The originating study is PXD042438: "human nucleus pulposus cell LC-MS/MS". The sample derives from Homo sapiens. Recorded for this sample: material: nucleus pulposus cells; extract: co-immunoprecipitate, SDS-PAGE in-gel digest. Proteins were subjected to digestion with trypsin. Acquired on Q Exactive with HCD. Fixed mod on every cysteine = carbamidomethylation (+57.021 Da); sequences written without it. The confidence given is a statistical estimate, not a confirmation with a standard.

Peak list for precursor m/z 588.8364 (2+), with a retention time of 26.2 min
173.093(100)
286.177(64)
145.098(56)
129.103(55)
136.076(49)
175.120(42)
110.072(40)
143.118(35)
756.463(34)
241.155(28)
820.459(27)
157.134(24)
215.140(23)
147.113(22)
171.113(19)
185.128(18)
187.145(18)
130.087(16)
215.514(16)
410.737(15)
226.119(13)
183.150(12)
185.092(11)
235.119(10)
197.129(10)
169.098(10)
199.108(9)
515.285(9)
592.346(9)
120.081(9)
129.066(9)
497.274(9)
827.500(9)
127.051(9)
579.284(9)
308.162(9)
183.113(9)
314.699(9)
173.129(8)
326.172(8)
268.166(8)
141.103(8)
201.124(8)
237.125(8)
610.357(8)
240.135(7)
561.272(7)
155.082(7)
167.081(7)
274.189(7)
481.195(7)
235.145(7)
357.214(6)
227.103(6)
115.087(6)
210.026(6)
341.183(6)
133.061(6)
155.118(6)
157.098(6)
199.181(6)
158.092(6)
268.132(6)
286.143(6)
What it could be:
- TALAPSTM[Oxidation]KIK, possible
Neutral mass: 1175.658 Da
Assigned peaks: b2 173.093, b3 286.177, a2 145.098, y1-H2O 129.103, y7-CH4SO 756.463, y7 820.459, y1 147.113, y1-NH3 130.087, y7++ 410.737, y8-CH4SO 827.500, b3-H2O 268.166, int. PSTM[Oxidation]K 561.272, b2-H2O 155.082, b4 357.214, int. PST-H2O 268.132, int. PST 286.143